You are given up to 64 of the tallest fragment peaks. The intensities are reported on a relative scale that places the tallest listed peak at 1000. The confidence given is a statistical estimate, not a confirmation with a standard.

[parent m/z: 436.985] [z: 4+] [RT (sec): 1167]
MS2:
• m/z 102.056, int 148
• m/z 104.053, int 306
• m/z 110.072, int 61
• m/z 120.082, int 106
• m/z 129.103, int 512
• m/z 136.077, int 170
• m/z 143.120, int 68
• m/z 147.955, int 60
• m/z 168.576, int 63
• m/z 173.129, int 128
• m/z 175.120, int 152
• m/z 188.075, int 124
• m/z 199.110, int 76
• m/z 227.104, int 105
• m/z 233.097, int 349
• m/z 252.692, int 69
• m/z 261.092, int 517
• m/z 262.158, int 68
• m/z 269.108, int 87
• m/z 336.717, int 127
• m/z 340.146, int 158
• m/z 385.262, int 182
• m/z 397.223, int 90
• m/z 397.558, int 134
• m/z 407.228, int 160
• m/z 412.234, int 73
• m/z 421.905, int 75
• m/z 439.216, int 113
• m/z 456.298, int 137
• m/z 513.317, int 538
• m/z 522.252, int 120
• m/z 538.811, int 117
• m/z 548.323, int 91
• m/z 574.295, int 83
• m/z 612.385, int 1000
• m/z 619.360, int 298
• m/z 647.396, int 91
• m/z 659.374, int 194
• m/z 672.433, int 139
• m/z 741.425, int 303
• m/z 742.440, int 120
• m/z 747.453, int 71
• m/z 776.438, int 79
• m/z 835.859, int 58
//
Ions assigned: y1 (175.120); y3 (385.262); y4 (548.323); y5 (619.360); y6 (747.453); y9(2+) (538.811); b2 (269.108); b3 (340.146); b4 (439.216); b5-H2O (522.252); E immonium (102.056); M immonium (104.053); H immonium (110.072); Y immonium (136.077)
Possible sequences:
1. MHAVTETDIKAYPLR	99%
Calculated mass: 1743.8978 Da
Explained intensity: 27%
Source protein: Phosphoribosylaminoimidazole-succinocarboxamide synthase (purC, A0A4P6HLR6)
Residues whose order the peaks leave open: M1-H2, T5-E6, T7-I9, P13-L14

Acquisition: Mid-exponential cells pelleted, sonicated, reduced (DTT), urea-denatured, acrylamide-alkylated, protein aggregation capture on magnetic beads, on-bead trypsin digestion, C8 cleanup; label-free nLC-MS/MS on Orbitrap Exploris 480. Sample details: material: cells; genotype: wild type; treatment: electron donor: ethanol; dose: 20 mM; medium: sulfate basal medium with cobalt and vitamin B12; time: mid-exponential phase. Digestion enzyme: trypsin. Instrument = Orbitrap Exploris 480; fragmentation = HCD.